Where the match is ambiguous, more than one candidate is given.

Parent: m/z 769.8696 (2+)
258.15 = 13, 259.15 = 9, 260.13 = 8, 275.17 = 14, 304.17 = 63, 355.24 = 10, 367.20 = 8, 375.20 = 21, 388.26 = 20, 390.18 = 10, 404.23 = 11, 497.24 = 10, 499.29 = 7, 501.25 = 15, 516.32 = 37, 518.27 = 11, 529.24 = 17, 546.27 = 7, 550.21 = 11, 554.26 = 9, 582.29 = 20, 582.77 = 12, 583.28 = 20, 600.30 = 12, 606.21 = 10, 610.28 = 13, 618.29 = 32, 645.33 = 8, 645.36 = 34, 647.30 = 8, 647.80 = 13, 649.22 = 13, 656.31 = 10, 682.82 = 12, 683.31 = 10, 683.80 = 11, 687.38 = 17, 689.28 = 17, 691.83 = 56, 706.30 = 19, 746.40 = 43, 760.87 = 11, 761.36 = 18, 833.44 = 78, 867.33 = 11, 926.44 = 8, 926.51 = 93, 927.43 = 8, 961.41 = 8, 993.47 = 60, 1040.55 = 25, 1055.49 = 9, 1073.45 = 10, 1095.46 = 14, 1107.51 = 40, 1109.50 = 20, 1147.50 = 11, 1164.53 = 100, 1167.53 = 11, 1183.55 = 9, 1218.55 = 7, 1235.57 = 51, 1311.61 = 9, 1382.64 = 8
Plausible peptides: unidentified
Precursor neutral mass: 1537.725 Da

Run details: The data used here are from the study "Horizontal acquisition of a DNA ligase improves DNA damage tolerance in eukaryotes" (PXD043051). Origin (species): Adineta vaga. Experimental condition: material: whole animal soluble protein extract. Proteins were cut into peptides with trypsin. Source instrument: timsTOF Pro.